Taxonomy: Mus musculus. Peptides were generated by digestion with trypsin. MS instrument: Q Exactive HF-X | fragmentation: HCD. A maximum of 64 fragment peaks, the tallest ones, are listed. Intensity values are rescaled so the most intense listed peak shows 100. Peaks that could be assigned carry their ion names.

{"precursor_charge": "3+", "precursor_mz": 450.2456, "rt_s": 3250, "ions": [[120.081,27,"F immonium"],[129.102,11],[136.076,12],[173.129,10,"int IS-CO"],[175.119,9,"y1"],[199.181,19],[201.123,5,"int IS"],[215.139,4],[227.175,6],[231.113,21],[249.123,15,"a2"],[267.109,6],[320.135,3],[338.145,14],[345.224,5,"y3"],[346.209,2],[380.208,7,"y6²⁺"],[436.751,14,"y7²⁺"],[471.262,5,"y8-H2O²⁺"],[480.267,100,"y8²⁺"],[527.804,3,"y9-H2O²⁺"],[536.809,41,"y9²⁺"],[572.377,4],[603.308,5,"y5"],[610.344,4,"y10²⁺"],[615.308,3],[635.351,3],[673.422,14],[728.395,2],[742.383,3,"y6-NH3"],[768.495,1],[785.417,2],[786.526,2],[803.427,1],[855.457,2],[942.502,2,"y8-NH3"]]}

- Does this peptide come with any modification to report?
  No modification to report.

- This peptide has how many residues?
  11 residues.

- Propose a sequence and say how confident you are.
  #1 EFISLREELGR | confident, 99%

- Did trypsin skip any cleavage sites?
  1 found, after R6.

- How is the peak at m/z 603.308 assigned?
  The peak at m/z 603.308 is y5: the last 5 residues (EELGR), charge 1+.